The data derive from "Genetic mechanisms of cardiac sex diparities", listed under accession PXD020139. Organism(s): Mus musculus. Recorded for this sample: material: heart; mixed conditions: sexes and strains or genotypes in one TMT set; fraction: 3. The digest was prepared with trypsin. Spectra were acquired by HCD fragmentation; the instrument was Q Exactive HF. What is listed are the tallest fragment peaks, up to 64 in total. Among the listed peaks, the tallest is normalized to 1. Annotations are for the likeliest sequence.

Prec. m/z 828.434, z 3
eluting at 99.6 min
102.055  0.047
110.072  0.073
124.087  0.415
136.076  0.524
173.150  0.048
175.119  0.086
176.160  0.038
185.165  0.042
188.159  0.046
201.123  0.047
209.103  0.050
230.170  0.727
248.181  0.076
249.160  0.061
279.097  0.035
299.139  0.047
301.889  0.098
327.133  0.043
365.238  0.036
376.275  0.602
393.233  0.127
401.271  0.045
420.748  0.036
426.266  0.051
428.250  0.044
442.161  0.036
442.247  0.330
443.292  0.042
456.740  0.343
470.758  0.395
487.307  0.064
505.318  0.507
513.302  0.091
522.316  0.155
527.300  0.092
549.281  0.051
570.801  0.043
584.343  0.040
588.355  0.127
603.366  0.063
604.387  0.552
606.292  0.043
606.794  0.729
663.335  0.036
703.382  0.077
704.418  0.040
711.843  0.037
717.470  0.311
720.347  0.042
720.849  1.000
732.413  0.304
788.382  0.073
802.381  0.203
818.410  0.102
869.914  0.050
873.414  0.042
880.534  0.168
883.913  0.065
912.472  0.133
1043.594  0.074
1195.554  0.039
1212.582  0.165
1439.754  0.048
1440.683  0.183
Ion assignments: b12^2+ at 720.849 | b10^2+ at 606.794 | intact tag at 230.170 | y1 at 376.275 | y3 at 604.387 | imm. Y at 136.076 | y2 at 505.318 | b6^2+ at 456.740 | y4 at 717.470 | b13^2+ at 802.381 | b12 at 1440.683 | y5 at 880.534 | b10 at 1212.582 | b6 at 912.472 | y6 at 1043.594 | b14^2+ at 883.913 | y2-18 at 487.307 | b9^2+ at 549.281 | b2-17 at 426.266 | y10-18 at 1439.754 | imm. E at 102.055 | int(YY-28) at 299.139 | int(YY) at 327.133 | b2 at 443.292 | b10-17 at 1195.554 | b12-18^2+ at 711.843 | b11^2+ at 663.335 | int(DYY) at 442.161 | int(DY) at 279.097
Peptide: [TMT6plex]-GRPQEDGGADIDYYIVEK[TMT6plex] - 0.99
Mods: a TMT 6/10/11-plex tag on the N-terminus and a TMT 6/10/11-plex tag on K18
Theoretical neutral mass: 2482.2746 Da
Matched intensity: 66%
Backbone bonds with an ion: 11 of 17
Termini: one end was not made by the enzyme